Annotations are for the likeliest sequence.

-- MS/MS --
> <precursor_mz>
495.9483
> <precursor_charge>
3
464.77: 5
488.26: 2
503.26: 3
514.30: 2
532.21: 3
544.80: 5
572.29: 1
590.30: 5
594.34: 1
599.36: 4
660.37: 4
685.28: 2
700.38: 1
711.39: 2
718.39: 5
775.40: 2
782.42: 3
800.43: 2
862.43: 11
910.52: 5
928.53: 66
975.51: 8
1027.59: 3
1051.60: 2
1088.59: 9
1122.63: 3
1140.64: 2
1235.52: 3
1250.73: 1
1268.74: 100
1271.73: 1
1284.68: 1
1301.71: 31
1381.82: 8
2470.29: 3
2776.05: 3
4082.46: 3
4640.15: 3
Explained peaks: 660.37 y5, 775.40 y6, 862.43 y7, 975.51 y8, 488.26 y8++, 1088.59 y9, 544.80 y9++, 594.34 y10++, 1301.71 y11, 514.30 y4-NH3, 1284.68 y11-NH3
Assignment: AINVLISDEDLKR
Confidence: confident
Modifications: none; Chemical formula: C64H112N18O22; Monoisotopic mass: 1484.8199 Da; Intensity explained: 24%; Bonds covered: 7 of 12; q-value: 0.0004; Protein: Uncharacterized protein (CD630_02140, Q18CV1); Position in protein: 28-40; Neutral mass: 1484.823 Da; Order not shown by the fragments: A1-I2, E9-R13

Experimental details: Species: Clostridioides difficile 630. Protease used: trypsin.